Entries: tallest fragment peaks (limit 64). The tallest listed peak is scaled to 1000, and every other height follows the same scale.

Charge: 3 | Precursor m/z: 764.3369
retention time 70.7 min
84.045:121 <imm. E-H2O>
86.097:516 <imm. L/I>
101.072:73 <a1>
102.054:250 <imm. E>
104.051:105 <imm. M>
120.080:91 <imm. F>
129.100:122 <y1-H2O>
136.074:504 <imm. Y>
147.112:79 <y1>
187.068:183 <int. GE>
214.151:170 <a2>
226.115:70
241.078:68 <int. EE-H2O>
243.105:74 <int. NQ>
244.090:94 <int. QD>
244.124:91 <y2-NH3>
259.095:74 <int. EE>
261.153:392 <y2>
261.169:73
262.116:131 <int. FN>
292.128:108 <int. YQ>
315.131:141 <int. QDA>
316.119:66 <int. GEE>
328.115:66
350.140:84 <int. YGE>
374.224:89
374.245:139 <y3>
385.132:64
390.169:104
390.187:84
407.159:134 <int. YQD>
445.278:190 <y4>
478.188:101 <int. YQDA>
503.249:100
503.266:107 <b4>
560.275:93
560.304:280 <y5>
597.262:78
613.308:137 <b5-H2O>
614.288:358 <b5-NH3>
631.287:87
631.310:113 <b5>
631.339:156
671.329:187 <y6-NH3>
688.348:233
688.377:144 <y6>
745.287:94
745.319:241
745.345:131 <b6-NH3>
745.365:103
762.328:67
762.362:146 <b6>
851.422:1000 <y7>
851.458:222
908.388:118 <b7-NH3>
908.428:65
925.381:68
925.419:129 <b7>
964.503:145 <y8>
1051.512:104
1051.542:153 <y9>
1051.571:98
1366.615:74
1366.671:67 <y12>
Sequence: QIFNQMYGEESLYQDALNK 99%
Chemical formula: C101H151N25O34S
Error: -30.0 ppm
Bonds covered: 13 of 18
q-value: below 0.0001
Source protein: Trigger factor (tig, A5VJ93)
Location: 53-71
Observed mass: 2289.989 Da
Residues whose order the peaks leave open: Q1-N4, G8-E10

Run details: The sample: organism: Lactobacillus reuteri; strain: ATCC 23272; material: cell pellet; time: 60 h growth; medium: MRS broth, anaerobic. Digest: trypsin. Instrument used: TripleTOF 5600.